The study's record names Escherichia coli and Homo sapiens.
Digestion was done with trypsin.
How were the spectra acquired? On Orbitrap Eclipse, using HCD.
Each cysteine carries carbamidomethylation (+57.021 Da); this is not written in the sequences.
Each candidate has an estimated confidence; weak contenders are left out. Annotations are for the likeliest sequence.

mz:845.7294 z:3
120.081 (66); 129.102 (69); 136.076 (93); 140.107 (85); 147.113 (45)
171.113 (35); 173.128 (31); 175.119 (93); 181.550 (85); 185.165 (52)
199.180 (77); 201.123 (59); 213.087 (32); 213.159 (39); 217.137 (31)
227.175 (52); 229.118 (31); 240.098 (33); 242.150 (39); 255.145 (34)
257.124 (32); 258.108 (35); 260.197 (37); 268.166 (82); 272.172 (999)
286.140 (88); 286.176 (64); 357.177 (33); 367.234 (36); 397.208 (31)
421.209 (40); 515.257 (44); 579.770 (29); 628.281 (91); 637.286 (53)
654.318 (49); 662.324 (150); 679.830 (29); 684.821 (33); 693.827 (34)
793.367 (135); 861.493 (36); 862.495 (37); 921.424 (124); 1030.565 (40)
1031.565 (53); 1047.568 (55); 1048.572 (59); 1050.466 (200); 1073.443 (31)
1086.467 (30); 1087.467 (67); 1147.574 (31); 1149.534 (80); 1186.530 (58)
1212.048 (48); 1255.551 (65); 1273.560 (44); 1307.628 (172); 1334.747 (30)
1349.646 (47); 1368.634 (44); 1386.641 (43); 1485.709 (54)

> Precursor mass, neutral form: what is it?
2534.166 Da; that is (m/z − 1.00728) times 3.

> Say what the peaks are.
175.12 is y1 | 272.17 is y2 | 515.26 is y4 | 662.32 is y5 | 793.37 is y6 | 921.42 is y7 | 1050.47 is y8 | 1149.53 is y9 | 1349.65 is y11 | 171.11 is b2 | 286.14 is b3 | 1087.47 is b10 | 1186.53 is b11 | 1273.56 is b12 | 637.29 is b12^2 | 1386.64 is b13 | 693.83 is b13^2 | 1485.71 is b14 | 255.15 is y2-17 | 1255.55 is b12-18 | 628.28 is b12-18^2 | 1368.63 is b13-18 | 684.82 is b13-18^2 | 173.13 is int. SL-28 | 185.17 is int. LV-28 | 201.12 is int. SL | 213.09 is int. DP | 213.16 is int. LV | 229.12 is int. VE | 240.10 is int. EQ-18 | 258.11 is int. EQ | 357.18 is int. VEQ | 120.08 is imm F | 136.08 is imm Y

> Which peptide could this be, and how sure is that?
IGDYVQCHGGVSLVEQMFQDPR (confidence 99%)

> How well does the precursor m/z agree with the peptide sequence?
The calculated m/z is 845.7300, so the error is -0.7 ppm.